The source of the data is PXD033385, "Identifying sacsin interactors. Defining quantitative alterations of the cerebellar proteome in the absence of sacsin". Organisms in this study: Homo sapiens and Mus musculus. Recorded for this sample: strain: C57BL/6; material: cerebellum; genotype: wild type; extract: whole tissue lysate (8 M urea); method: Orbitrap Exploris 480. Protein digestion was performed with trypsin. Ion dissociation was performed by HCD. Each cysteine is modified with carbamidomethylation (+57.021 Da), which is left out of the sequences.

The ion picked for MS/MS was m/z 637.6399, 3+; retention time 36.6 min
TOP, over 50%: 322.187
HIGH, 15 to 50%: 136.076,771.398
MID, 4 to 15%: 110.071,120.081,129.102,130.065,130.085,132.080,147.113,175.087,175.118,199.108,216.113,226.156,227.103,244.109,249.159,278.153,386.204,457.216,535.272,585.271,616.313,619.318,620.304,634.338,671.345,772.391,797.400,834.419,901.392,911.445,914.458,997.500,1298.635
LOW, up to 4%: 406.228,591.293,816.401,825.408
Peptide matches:
1. NRADQW(ox)NVNYVETSAK (confidence 0.75)
Fragment annotation: 129.102 -> y_1-H2O+ | 130.085 -> y_1-NH3+ | 136.076 -> Imm-Y | 147.113 -> y_1+ | 406.228 -> y_4+ | 457.216 -> b_4+ | 535.272 -> y_5+ | 585.271 -> b_5+ | 634.338 -> y_6+ | 797.400 -> y_7+ | 901.392 -> b_7+ | 911.445 -> y_8+